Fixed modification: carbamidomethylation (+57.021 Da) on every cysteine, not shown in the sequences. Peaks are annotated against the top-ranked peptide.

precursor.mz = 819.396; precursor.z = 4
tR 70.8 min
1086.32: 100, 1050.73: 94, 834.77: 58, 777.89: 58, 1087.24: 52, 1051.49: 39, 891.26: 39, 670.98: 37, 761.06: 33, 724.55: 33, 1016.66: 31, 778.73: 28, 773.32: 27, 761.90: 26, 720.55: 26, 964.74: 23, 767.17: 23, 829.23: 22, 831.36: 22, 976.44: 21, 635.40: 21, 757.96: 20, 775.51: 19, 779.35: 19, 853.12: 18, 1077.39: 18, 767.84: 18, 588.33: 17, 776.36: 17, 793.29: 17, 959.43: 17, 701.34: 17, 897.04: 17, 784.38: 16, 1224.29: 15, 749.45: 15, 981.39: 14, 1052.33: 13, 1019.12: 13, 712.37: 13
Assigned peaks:
  635.40 y11²⁺
  670.98 y12²⁺
  701.34 b6
  712.37 y6
  720.55 y13²⁺
  724.55 y20³⁺
  767.17 y21³⁺
  777.89 y14²⁺
  829.23 b7
  831.36 y7-H2O
  834.77 y15²⁺
  891.26 y16²⁺
  964.74 y17²⁺
  976.44 b8
  1050.73 y19²⁺
  1086.32 y20²⁺
Likeliest peptide: VEEDDLQFQAGDM[+15.9949]ILDVAGYSLHSLSHLR
Reliability: 99%
PTMs: oxidation on M13 | Monoisotopic mass: 3273.5612 Da | Explained intensity: 54% | Bonds covered: 13 of 28 | Species: Trypanosoma cruzi | Residues the ladder does not order: V1-L6, G11-D12, G19-H23, S24-R29

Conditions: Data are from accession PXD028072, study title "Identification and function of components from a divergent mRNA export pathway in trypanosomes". Organism(s): Trypanosoma cruzi Dm28c. The study looks for protein interactors of the mRNA export factors TcSub2 and TceIF4AIII in Trypanosoma cruzi, to find new parts of the trypanosome mRNA maturation and export machinery. Each bait purification is paired with a wild-type control purification. Conditions of this sample: strain: Dm28c; genotype: wild type. The proteins were cleaved with trypsin. The mass spectrometer used for acquisition was LTQ Orbitrap XL ETD. Low-resolution MS/MS; allow 0.5 m/z on fragment masses.